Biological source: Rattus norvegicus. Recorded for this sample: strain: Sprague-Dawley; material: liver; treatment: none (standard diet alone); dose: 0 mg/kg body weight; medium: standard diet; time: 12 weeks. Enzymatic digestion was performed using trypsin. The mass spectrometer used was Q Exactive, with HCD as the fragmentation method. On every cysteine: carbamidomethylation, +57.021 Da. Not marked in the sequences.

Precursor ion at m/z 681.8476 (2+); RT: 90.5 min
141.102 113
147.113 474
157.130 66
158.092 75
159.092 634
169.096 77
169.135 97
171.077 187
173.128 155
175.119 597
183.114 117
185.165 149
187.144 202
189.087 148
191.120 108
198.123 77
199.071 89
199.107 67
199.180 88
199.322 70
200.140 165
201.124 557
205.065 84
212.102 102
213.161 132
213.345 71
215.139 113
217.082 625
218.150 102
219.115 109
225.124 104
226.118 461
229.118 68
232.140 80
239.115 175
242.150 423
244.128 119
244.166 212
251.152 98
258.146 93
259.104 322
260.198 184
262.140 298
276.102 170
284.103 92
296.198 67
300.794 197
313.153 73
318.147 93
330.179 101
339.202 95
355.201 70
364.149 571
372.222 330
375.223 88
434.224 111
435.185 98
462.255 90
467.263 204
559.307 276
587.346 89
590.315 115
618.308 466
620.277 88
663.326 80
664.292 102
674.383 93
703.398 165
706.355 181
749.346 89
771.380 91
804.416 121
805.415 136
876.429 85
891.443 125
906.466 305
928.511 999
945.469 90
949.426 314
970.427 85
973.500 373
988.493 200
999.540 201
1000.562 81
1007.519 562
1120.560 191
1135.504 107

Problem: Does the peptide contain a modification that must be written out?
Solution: Yes. Modification entry: deamidation on N11.

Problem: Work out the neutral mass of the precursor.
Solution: In daltons, 1361.681, from (m/z − 1.00728) × 2.

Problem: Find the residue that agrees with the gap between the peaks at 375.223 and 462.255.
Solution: Observed difference: 87.032. Matching residue: serine (S). Residue mass: 87.032.

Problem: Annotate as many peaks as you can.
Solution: 147.11 y1 +K; 262.14 y2 +N[+0.9840]; 375.22 y3 +L; 462.26 y4 +S; 590.32 y5 +Q; 703.40 y6 +L; 928.51 y8 +PQ; 999.54 y9 +A; 217.08 b2 +TD; 364.15 b3 +F; 435.19 b4 +A; 244.13 y2-H2O; 199.07 b2-H2O; 189.09 a2; 339.20 int. PQL; 467.26 int. PQLQ

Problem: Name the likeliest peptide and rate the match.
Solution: TDFAPQLQSLN[+0.9840]K
Est. probability: 0.99
Close rivals: none